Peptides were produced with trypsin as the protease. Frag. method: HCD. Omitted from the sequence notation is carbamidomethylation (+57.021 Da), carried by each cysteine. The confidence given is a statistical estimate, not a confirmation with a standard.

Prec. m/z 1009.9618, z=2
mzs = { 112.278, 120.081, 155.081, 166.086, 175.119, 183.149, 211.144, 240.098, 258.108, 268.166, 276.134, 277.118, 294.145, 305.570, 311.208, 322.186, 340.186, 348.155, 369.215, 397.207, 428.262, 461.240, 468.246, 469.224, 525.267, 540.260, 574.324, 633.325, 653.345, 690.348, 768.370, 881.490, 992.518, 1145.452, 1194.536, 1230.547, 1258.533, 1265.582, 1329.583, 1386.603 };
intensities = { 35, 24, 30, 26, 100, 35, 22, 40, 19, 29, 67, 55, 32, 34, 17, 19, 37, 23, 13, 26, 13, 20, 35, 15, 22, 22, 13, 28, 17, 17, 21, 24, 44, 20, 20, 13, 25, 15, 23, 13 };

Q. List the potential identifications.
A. AIHM[Oxidation]ALDCCGIAGPLEQF
Probability: 98%
Could also be: none close

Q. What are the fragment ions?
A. y1 (166.086), y2 (294.145), y5 (633.325), y6 (690.348), b3 (322.186), b4 (469.224), b5 (540.260), b6 (653.345), b7 (768.370), b10 (1145.452), b11 (1258.533), b12 (1329.583), b13 (1386.603), y2-18 (276.134), y2-17 (277.118), b11-64 (1194.536), b12-64 (1265.582), a11 (1230.547), internal GPL (268.166), internal PLE (340.186), internal GPLE (397.207), internal PLEQ (468.246), imm. F (120.081)

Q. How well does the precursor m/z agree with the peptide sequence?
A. Against the calculated m/z of 1009.9603, the error is +1.5 ppm.

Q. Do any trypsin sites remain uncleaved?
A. None were missed.

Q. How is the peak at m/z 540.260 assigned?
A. Identity of m/z 540.260: b5 - the first 5 residues (AIHMA), charge 1+.